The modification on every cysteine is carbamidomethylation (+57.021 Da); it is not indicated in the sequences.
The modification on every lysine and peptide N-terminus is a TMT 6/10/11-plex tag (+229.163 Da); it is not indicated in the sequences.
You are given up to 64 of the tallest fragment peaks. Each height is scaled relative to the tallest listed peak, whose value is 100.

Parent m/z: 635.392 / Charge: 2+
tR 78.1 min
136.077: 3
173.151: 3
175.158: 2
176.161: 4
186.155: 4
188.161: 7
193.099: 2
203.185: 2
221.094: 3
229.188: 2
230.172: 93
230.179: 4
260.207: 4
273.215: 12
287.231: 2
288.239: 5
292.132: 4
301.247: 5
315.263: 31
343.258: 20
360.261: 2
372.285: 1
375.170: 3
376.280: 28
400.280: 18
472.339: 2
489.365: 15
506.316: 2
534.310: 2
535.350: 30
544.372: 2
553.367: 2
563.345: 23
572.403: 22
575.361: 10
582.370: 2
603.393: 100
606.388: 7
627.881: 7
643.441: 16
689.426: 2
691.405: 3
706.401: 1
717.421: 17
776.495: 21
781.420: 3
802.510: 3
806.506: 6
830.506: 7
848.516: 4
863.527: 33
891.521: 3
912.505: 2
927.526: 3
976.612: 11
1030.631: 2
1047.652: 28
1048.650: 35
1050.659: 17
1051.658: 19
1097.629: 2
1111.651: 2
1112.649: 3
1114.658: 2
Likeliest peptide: IGYAM(+15.99)IK 95%
PTMs: oxidation on M5
Elemental formula: C53[13C]8H102N10[15N]2O14S
Calculated monoisotopic mass: 1268.7568 Da
Matched intensity: 65%
Species: Desulfitobacterium hafniense
Neutral mass: 1268.769 Da
Peak labels: 136.077 -> Imm-Y, 230.172 -> intact tag, 292.132 -> int GYA, 315.263 -> a1, 343.258 -> b1, 372.285 -> a2, 376.280 -> y1, 400.280 -> b2, 472.339 -> y2-NH3, 489.365 -> y2, 535.350 -> a3, 563.345 -> b3, 572.403 -> y3-CH4SO, 603.393 -> prec-CH4SO++, 643.441 -> y4-CH4SO, 689.426 -> y4-H2O, 717.421 -> b5-CH4SO, 781.420 -> b5, 806.506 -> y5-CH4SO, 830.506 -> b6-CH4SO, 863.527 -> y6-CH4SO, 927.526 -> y6

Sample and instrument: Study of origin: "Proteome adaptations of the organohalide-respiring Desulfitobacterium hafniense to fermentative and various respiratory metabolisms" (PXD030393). The material is from Desulfitobacterium hafniense DCB-2. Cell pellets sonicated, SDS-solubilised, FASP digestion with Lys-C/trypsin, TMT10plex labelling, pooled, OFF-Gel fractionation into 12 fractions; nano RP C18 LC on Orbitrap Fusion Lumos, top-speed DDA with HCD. Conditions of this sample: strain: DCB-2; material: cells; extract: OFF-Gel peptide fraction; fraction: 12. Enzyme used for proteolysis: trypsin. Which instrument and fragmentation? Orbitrap Fusion Lumos and HCD.